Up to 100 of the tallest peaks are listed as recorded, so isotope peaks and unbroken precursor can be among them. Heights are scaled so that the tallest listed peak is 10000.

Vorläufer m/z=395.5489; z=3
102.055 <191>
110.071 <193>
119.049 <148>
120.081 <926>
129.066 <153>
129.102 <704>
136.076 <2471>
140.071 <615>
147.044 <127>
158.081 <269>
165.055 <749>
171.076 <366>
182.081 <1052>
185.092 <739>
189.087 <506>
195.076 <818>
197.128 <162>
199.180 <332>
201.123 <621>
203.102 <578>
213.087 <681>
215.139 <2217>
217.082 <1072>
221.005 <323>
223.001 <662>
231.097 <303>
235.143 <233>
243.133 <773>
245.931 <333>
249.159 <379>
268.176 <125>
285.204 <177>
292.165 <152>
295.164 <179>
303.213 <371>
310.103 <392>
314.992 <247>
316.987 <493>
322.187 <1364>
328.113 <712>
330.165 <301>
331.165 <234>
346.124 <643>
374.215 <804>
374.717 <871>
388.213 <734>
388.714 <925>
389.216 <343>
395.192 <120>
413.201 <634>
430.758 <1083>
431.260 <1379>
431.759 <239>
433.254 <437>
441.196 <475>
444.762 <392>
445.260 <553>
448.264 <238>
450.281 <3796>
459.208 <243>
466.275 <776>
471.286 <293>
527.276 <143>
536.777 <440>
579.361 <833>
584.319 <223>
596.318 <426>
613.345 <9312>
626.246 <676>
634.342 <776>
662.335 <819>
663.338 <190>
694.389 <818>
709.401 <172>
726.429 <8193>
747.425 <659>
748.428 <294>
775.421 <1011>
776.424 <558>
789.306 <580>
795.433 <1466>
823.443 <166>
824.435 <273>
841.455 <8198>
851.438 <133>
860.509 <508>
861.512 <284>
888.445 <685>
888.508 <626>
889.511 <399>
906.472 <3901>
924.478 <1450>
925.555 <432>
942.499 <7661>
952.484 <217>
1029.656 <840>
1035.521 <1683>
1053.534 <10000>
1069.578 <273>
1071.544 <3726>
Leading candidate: LETDLYKRF
Confidence: 0.99
Chemical formula: C55H85N13O16 | Calculated mass: 1183.6237 Da | Mass error: +1.0 ppm | Bond coverage: 7 of 8 | Measured neutral mass: 1183.625 Da
Explained peaks: 102.06 -> E immonium; 120.08 -> F immonium; 136.08 -> Y immonium; 189.09 -> int(TD-CO); 203.10 -> int(ET-CO); 213.09 -> int(ET-H2O); 215.14 -> a2; 217.08 -> int(TD); 231.10 -> int(ET); 243.13 -> b2; 285.20 -> int(KR); 292.17 -> int(YK); 322.19 -> y2; 328.11 -> int(ETD-H2O); 330.17 -> int(TDL); 346.12 -> int(ETD); 433.25 -> y3-NH3; 441.20 -> b4-H2O; 448.26 -> int(YKR); 450.28 -> y3; 459.21 -> b4; 527.28 -> y8-H2O 2+; 596.32 -> y4-NH3; 613.35 -> y4; 709.40 -> y5-NH3; 726.43 -> y5; 823.44 -> y6-H2O; 824.44 -> y6-NH3; 841.46 -> y6; 942.50 -> y7; 1053.53 -> y8-H2O; 1071.54 -> y8

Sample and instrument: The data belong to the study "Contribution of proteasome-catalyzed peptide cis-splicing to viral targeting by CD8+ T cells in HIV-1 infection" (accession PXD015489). The specimen is from Homo sapiens. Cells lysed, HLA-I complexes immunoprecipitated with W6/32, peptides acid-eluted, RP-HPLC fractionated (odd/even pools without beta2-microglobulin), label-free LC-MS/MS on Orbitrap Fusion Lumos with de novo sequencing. Experimental condition: strain: C8166; material: T cell line cells; treatment: uninfected; extract: HLA class I-bound peptides (W6/32 immunoprecipitation). Enzyme field: none; sample not digested. Data acquired on Orbitrap Fusion Lumos.